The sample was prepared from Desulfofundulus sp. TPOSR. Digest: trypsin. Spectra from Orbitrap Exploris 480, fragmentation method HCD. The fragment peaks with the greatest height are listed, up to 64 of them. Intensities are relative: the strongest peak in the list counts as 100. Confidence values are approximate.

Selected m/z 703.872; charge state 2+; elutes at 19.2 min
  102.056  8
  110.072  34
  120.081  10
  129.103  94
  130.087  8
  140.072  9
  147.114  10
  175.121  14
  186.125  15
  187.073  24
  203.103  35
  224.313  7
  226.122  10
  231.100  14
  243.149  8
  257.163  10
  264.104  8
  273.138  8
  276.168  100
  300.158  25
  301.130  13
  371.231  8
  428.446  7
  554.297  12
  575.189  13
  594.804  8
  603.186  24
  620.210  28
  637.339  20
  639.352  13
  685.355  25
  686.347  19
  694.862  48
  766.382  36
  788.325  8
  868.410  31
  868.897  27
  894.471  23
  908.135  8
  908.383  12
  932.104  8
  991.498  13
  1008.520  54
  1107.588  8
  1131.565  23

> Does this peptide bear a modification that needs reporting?
None to report.

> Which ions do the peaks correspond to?
175.12: y1, 276.17: y2, 637.34: y5, 766.38: y6, 894.47: y7, 1008.52: y8, 1107.59: y9, 554.30: y9++, 639.35: y11++, 187.07: b2, 300.16: b3, 1131.57: b10, 991.50: y8-NH3, 102.06: a1, 694.86: parent-H2O++, 243.15: int. NK, 120.08: immonium F

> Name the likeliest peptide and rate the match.
EGLVNKEFVDTR
Certainty: secure, 99%
Also possible: none in contention

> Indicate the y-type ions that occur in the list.
y1, y2, y5, y6, y7, y8, y9 and y11.

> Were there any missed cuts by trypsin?
Number missed: 1, directly after K6.

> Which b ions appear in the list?
b2, b3 and b10.

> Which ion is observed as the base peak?
Identity of m/z 276.168: y2 - the last 2 residues (TR), charge 1+.